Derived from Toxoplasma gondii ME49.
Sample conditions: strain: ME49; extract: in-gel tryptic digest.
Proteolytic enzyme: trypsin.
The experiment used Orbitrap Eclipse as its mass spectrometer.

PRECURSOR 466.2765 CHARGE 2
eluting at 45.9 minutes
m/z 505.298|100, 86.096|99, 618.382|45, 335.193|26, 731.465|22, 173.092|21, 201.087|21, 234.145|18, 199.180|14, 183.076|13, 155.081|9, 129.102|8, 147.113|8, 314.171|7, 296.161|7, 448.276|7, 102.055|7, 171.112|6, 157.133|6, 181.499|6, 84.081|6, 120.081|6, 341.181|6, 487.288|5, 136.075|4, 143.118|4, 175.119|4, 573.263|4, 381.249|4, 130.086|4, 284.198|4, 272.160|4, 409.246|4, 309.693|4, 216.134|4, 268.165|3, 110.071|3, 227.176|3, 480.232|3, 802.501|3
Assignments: 147.113 -> y1 +K, 234.145 -> y2 +S, 335.193 -> y3 +T, 448.276 -> y4 +L, 505.298 -> y5 +G, 618.382 -> y6 +I, 309.693 -> y6^2, 731.465 -> y7 +L, 802.501 -> y8 +A, 201.087 -> b2 +EA, 314.171 -> b3 +L, 129.102 -> y1-H2O, 130.086 -> y1-NH3, 216.134 -> y2-H2O, 487.288 -> y5-H2O, 183.076 -> b2-H2O, 296.161 -> b3-H2O, 409.246 -> b4-H2O, 102.055 -> a1, 173.092 -> a2, 143.118 -> internal IG-CO, 171.112 -> internal IG, 199.180 -> internal LI-CO, 227.176 -> internal LI, 272.160 -> internal GLT, 284.198 -> internal LIG, 84.081 -> Imm-K-NH3, 86.096 -> Imm-L/I
Proposed sequence: EALIGLTSK (0.99)
Modified residues: none
Molecular formula: C41H74N10O14
Monoisotopic mass: 930.5386 Da
Explained intensity: 89%
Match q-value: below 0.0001
Species: Toxoplasma gondii